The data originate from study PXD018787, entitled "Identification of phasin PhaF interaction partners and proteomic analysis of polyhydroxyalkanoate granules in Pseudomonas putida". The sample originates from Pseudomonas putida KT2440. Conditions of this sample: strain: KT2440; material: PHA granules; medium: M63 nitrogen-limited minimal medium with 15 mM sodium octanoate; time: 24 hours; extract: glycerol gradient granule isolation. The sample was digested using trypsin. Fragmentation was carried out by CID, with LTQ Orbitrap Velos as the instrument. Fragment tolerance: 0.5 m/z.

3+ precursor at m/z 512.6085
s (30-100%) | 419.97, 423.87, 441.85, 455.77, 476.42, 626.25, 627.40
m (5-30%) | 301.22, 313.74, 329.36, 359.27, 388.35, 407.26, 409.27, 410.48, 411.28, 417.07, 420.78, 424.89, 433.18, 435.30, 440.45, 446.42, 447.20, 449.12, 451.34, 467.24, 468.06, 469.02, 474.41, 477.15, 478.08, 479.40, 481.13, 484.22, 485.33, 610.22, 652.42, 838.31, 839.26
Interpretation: QATPTTPAAAPTVPGR (90%)
Calculated mass: 1534.8104 Da; Precursor error: -4.3 ppm; Intensity explained: 29%; Cleavages seen: 2 of 15; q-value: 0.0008; Protein match: Tim44-like domain-containing protein (PP_5353, Q88C30); Location: 42-57
Annotated peaks: 626.25 -> y6, 313.74 -> y6++, 469.02 -> y10++, 455.77 -> b10++, 481.13 -> b5-H2O, 419.97 -> y9++ or b9++, 839.26 -> b9 or y9, 627.40 -> y6 iso1